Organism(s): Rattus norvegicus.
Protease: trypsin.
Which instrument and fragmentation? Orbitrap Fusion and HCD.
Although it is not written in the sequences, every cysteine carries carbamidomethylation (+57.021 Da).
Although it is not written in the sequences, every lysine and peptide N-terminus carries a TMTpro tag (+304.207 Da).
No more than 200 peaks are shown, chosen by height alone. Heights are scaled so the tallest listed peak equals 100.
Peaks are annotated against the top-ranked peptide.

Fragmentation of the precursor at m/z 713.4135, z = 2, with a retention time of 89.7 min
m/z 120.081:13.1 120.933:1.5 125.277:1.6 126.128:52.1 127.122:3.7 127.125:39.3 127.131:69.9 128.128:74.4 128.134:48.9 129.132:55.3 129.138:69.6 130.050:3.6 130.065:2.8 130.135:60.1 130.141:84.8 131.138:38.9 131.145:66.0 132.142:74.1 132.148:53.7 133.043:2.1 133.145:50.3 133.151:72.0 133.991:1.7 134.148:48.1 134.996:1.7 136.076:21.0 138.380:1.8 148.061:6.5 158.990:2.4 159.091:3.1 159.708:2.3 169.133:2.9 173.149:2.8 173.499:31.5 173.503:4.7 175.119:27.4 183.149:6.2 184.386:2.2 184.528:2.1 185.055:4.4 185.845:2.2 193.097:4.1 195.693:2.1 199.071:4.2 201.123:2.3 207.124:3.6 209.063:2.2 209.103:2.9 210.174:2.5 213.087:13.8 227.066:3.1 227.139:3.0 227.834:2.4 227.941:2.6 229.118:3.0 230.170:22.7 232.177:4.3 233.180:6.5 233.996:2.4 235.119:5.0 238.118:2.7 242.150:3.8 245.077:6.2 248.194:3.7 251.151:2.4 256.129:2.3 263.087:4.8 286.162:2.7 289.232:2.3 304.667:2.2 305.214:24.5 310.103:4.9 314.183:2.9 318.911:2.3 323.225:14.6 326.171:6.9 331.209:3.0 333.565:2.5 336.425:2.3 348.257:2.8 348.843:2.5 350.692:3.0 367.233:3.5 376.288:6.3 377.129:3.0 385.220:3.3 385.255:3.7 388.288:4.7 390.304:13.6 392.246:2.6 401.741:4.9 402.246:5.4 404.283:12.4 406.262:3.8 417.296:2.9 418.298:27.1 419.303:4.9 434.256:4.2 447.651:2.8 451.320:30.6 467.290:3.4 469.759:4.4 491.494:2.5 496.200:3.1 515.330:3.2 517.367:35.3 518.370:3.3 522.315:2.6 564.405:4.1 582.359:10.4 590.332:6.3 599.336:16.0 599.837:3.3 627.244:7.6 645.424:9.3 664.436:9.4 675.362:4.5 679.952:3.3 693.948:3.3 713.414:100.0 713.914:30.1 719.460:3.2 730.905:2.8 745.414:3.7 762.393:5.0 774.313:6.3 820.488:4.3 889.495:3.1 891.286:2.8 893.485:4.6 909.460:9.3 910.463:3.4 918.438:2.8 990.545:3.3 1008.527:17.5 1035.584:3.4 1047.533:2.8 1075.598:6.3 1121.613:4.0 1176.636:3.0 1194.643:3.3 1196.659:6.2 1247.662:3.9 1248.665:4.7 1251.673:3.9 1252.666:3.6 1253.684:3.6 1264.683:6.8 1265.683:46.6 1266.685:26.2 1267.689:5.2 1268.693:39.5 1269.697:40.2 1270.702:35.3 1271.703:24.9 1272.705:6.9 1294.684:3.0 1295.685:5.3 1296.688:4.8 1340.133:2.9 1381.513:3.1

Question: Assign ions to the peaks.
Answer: [(713.414, "precursor(2+)"), (130.141, "reporter"), (128.128, "reporter"), (132.142, "reporter"), (133.151, "reporter"), (127.131, "reporter"), (129.138, "reporter"), (131.145, "reporter"), (130.135, "reporter"), (129.132, "reporter"), (132.148, "reporter"), (126.128, "reporter"), (133.145, "reporter"), (128.134, "reporter"), (134.148, "reporter"), (127.125, "reporter"), (131.138, "reporter"), (517.367, "b2"), (713.914, "precursor(2+)+i"), (175.119, "y1"), (418.298, "b1"), (305.214, "tag ion"), (1008.527, "y9"), (390.304, "a1"), (120.081, "immonium F"), (664.436, "b3"), (909.460, "y8"), (402.246, "y4"), (762.393, "y7"), (419.303, "b1+i"), (893.485, "b5-H2O"), (675.362, "y6"), (242.150, "internal LAG"), (127.122, "reporter"), (910.463, "y8+i"), (518.370, "b2+i"), (385.220, "y4-NH3"), (515.330, "y5"), (331.209, "y3"), (314.183, "y3-NH3"), (133.043, "immonium C(cam)")]

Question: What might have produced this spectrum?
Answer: LVFSCLAGVR
Conf.: very strong, 99%

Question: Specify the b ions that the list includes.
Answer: b1, b2 and b3.

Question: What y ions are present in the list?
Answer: y1, y3, y4, y5, y6, y7, y8 and y9.

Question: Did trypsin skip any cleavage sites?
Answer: No.

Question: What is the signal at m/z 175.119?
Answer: The peak at m/z 175.119 is the ion y1, which here means the last residue (R), charge 1+.